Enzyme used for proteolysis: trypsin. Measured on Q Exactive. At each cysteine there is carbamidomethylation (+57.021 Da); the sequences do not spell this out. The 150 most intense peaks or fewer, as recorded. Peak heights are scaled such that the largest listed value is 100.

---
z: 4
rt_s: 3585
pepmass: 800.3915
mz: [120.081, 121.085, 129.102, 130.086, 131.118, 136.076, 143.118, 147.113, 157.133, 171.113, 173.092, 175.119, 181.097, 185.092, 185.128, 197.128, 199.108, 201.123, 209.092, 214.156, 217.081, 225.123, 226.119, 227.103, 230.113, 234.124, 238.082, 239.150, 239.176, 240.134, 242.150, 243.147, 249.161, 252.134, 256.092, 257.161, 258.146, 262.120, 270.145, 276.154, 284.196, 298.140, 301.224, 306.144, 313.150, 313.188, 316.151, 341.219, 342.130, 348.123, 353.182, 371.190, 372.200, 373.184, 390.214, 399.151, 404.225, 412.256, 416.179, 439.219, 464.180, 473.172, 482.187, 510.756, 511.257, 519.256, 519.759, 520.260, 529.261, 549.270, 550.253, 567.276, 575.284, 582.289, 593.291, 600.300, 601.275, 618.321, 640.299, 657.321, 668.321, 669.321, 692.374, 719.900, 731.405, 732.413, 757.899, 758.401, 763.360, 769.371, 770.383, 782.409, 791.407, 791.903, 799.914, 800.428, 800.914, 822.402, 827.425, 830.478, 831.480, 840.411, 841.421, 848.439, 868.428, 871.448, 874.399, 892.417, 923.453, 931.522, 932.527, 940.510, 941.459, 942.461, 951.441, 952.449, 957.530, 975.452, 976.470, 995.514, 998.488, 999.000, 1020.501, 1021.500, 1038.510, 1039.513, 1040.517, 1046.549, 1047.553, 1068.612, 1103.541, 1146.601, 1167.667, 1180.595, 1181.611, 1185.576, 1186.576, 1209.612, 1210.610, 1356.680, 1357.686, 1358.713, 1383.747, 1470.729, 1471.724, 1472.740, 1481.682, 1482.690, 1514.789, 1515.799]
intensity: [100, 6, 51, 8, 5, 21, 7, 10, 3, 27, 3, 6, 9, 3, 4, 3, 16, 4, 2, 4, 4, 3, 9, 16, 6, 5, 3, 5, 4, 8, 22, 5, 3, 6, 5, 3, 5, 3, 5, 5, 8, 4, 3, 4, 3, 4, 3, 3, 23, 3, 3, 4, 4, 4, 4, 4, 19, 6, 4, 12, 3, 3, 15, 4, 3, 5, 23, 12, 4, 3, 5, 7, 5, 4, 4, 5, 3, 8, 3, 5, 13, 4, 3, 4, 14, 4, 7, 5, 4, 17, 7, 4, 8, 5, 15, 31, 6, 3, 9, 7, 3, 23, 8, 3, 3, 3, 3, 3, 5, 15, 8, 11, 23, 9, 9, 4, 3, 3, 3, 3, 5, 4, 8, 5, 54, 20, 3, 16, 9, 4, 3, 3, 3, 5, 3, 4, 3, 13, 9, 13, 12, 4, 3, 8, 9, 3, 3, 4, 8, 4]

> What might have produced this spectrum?
VAIQKGDDIKVSEMPEDGTFPTATTQYEK, confident

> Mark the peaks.
147.113  y1
276.154  y2
439.219  y3
567.276  y4
668.321  y5
769.371  y6
840.411  y7
941.459  y8
1038.510  y9
519.759  y9++
1185.576  y10
593.291  y10++
171.113  b2
284.196  b3
412.256  b4
827.425  b8
940.510  b9
1068.612  b10
1167.667  b11
1383.747  b13
692.374  b13++
1514.789  b14
757.899  b14++
129.102  y1-H2O
130.086  y1-NH3
258.146  y2-H2O
549.270  y4-H2O
550.253  y4-NH3
822.402  y7-H2O
923.453  y8-H2O
1020.501  y9-H2O
510.756  y9-H2O++
998.488  b19-H2O++
143.118  a2
157.133  internal AI-CO
173.092  internal TA
181.097  internal PT-H2O
185.128  internal AI
199.108  internal PT
209.092  internal PE-H2O
214.156  internal IQ-CO
217.081  internal SE
227.103  internal PE
230.113  internal TQ
242.150  internal IQ
252.134  internal PTA-H2O
257.161  internal QK
270.145  internal PTA
298.140  internal VSE-H2O
306.144  internal GTF
313.188  internal AIQ
316.151  internal VSE
342.130  internal PED
348.123  internal SEM
371.190  internal PTAT
399.151  internal PEDG
416.179  internal KGDD
473.172  internal MPED
600.300  internal PTATTQ
120.081  F immonium
136.076  Y immonium
121.085  F immonium isotope
511.257  y9-H2O++ isotope
520.260  y9++ isotope
669.321  y5 isotope
758.401  b14++ isotope
841.421  y7 isotope
942.461  y8 isotope
1021.500  y9-H2O isotope
1039.513  y9 isotope
1040.517  y9 2nd isotope
1186.576  y10 isotope
1515.799  b14 isotope

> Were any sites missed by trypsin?
After K5 and K10; 2 in total.

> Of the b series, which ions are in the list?
b2, b3, b4, b8, b9, b10, b11, b13 and b14.